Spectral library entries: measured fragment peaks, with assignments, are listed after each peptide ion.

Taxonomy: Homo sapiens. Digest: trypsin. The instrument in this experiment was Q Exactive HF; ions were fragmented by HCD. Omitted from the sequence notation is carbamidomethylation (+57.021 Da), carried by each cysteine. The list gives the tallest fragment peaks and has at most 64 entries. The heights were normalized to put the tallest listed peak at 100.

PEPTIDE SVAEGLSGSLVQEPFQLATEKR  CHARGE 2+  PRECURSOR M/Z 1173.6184
175.119,13% [y1]
244.165,12%
258.109,15% [internal QE]
258.144,10% [b3]
275.207,10%
303.213,19% [y2]
426.198,13% [b5-H2O]
426.274,17%
432.256,7% [y3]
487.249,18%
533.308,10% [y4]
536.322,13%
539.284,8% [b6-H2O]
539.355,7%
540.361,8%
557.292,9% [b6]
573.341,7%
604.341,23% [y5]
626.315,9% [b7-H2O]
634.316,12%
635.325,13%
649.402,8%
717.428,15% [y6]
728.404,20%
747.399,11%
770.373,8% [b9-H2O]
788.385,10% [b9]
819.444,8%
845.488,8% [y7]
883.451,9% [b10-H2O]
895.475,10% [y16++]
913.513,9%
930.515,18%
954.525,11%
980.528,9% [y18++]
982.516,15% [b11-H2O]
1000.518,11%
1045.557,8%
1067.611,35%
1072.559,10%
1080.570,8% [y20++]
1089.604,100% [y9]
1095.606,44%
1112.605,11%
1121.109,47%
1129.592,10%
1146.615,72%
1165.104,13% [prec-NH3++]
1201.633,7%
1218.648,40% [y10]
1259.705,10%
1329.682,13% [y11-NH3]
1346.706,62% [y11]
1392.701,7%
1445.776,38% [y12]
1558.856,15% [y13]
1568.899,8%
1645.924,9%
1646.900,9%
1655.955,9%
1656.934,11%
1702.913,26% [y15]
1705.901,8%
1789.939,35% [y16]
How sure: 99%

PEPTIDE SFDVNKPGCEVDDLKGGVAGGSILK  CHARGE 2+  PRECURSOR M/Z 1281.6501
187.108,6% [internal DV-CO]
207.113,13% [a2]
209.092,7%
215.102,5% [internal DV]
226.118,22%
235.107,11% [b2]
243.145,33% [internal NK]
329.146,6% [internal DVN]
350.134,67% [b3]
421.208,14% [a4]
449.203,14% [b4]
517.336,6% [y5]
518.225,6%
546.221,8% [b5-NH3]
563.247,14% [b5]
574.357,19% [y6]
645.392,20% [y7]
658.248,6% [internal PGCEVD]
674.310,9% [b6-NH3]
691.337,9% [b6]
773.275,8%
801.479,7% [y9]
828.500,8%
840.497,6% [y10-H2O]
858.504,37% [y10]
869.431,5%
936.478,12% [y19++]
936.982,15% [y19++ iso1]
986.605,14% [y11]
1000.530,20% [y20++]
1014.450,8%
1057.556,9% [y21++]
1058.053,14% [y21++ iso1]
1099.685,41% [y12]
1107.083,15% [y22++]
1107.589,28% [y22++ iso1]
1138.062,5%
1143.545,8% [b23-NH3++]
1152.572,7%
1208.621,6%
1209.101,8%
1214.712,24% [y13]
1218.104,6%
1227.594,8%
1256.666,9%
1264.626,9%
1272.651,17% [prec-H2O++]
1273.139,35% [prec-NH3++]
1283.686,9%
1298.618,5%
1329.714,8%
1330.757,7%
1348.577,16% [b12]
1428.792,8% [y15]
1463.604,17% [b13]
1464.615,17% [b13 iso1]
1557.855,6% [y16]
1576.694,7% [b14]
1612.767,6%
1704.791,9% [b15]
1725.852,6%
1774.890,8% [y18]
1853.927,9% [y19-H2O]
1871.959,100% [y19]
How sure: 99%